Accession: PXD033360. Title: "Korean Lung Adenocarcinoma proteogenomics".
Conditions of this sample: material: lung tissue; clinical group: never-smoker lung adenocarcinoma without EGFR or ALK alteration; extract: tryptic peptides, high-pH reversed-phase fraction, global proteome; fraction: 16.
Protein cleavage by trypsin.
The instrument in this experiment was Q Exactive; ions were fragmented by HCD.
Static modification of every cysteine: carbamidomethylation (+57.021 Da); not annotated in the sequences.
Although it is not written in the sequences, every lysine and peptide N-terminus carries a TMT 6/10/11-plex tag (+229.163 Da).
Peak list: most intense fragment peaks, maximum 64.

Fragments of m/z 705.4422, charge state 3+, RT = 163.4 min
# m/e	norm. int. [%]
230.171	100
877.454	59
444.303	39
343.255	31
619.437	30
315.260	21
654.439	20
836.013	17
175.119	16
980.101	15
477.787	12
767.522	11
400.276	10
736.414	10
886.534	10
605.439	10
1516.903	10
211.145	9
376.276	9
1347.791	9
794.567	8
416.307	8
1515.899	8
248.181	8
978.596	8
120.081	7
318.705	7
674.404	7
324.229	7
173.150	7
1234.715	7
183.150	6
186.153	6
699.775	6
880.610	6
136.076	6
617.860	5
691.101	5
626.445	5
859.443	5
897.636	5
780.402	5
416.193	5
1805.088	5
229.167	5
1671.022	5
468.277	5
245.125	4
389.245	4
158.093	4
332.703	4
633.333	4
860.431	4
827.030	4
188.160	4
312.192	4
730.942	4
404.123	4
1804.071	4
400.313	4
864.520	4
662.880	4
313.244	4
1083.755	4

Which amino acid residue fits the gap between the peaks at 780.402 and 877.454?
The match is proline (P): gap 97.052, residue mass 97.053.

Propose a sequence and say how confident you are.
LTPLILKPFGNSISR, firm

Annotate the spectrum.
120.08 (imm. F), 158.09 (y1-NH3), 175.12 (y1), 183.15 (int PL-CO), 211.15 (int PL), 230.17 (intact tag), 245.13 (y2-NH3), 312.19 (int TPL), 315.26 (a1), 324.23 (int PLI), 343.26 (b1), 416.19 (int PFGN), 416.31 (a2), 444.30 (b2), 617.86 (y9²⁺), 619.44 (b7²⁺), 626.45 (a4), 633.33 (y6), 654.44 (b4), 674.40 (y10²⁺), 730.94 (y11²⁺), 767.52 (b5), 780.40 (y7), 794.57 (int PLILK), 827.03 (b11²⁺), 836.01 (y13²⁺), 859.44 (y8-H2O), 860.43 (y8-NH3), 877.45 (y8), 880.61 (b6), 886.53 (y14²⁺), 1234.72 (y9), 1347.79 (y10), 1671.02 (y13)

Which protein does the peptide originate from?
Delta(14)-sterol reductase LBR (LBR, Q14739), residues 117 to 131.